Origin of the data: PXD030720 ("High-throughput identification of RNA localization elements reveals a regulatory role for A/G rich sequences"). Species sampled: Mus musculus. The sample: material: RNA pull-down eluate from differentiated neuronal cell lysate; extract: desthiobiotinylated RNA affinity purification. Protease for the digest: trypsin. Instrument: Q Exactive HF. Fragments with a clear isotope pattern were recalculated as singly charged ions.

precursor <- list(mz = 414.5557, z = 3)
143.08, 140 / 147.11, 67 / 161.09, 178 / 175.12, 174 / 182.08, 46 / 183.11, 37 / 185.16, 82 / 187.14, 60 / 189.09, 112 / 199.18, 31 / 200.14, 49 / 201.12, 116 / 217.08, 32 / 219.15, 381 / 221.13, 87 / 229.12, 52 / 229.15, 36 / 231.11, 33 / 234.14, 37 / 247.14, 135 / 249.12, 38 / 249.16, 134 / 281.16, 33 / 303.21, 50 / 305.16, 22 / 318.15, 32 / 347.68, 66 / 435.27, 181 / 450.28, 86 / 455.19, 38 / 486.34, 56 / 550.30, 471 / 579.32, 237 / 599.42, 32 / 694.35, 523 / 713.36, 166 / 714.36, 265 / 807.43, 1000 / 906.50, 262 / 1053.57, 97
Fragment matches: 175.12 [y1], 303.21 [y2], 450.28 [y3], 579.32 [y4], 694.35 [y5], 347.68 [y5++], 807.43 [y6], 906.50 [y7], 1053.57 [y8], 189.09 [b2], 281.16 [y4-H2O++], 318.15 [b3-H2O], 161.09 [a2], 201.12 [internal LD-CO], 219.15 [internal FV-CO], 221.13 [internal TF-CO], 229.12 [internal LD], 231.11 [internal TF-H2O], 247.14 [internal FV], 249.12 [internal TF]
Call: STFVLDEFKR, 0.99
Molecular formula: C57H88N14O17 | Theoretical neutral mass: 1240.6452 Da | Precursor mass error: +0.1 ppm | Intensity explained: 65% | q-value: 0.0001 | Species: Mus musculus | Measured neutral mass: 1240.645 Da